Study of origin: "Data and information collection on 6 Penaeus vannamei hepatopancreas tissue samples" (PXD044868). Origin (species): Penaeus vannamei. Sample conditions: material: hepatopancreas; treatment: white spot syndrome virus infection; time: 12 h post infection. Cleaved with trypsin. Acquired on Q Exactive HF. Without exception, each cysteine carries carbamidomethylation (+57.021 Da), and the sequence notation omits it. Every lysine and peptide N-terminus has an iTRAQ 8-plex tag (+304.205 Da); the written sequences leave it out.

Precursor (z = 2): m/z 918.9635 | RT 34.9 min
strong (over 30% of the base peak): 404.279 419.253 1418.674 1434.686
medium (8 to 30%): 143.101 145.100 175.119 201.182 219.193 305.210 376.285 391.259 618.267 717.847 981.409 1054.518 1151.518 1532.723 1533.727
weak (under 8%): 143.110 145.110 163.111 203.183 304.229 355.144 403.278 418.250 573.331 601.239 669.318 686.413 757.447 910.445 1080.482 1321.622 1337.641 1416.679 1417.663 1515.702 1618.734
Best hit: unassigned
Measured neutral mass: 1835.912 Da